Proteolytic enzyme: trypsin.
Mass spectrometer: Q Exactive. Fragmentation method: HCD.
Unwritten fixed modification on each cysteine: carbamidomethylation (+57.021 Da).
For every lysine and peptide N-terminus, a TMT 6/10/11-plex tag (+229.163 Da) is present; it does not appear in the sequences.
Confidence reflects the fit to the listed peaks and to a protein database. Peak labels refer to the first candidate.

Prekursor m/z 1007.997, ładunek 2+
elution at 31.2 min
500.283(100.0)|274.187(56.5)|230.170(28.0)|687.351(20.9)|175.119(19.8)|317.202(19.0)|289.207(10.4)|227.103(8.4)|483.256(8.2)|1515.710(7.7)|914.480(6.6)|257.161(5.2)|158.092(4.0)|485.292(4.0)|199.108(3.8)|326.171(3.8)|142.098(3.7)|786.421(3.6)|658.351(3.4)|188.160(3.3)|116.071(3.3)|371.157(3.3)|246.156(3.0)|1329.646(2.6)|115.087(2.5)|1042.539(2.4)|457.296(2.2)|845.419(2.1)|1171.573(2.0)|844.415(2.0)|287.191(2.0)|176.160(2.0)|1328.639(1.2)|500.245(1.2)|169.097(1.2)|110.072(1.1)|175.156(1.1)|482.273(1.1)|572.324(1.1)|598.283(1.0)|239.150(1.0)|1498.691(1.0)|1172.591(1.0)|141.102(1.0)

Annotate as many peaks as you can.
PA-CO internal at 141.102 | y1-NH3 at 158.092 | PA internal at 169.097 | y1 at 175.119 | PE-CO internal at 199.108 | PE internal at 227.103 | cleaved tag at 230.170 | y2-NH3 at 257.161 | y2 at 274.187 | a1 at 289.207 | b1 at 317.202 | PEV internal at 326.171 | PASD internal at 371.157 | a3 at 457.296 | y4-H2O at 482.273 | y4-NH3 at 483.256 | b3 at 485.292 | y4 at 500.283 | b4 at 572.324 | y5-NH3 at 598.283 | b5 at 687.351 | b6 at 786.421 | y8 at 844.415 | y8 iso1 at 845.419 | b7 at 914.480 | b8 at 1042.539 | b9 at 1171.573 | y12 at 1328.639 | b11 at 1329.646 | b13-NH3 at 1498.691 | b13 at 1515.710

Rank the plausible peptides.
{"SPASDVQQETGADPEVR": 0.99}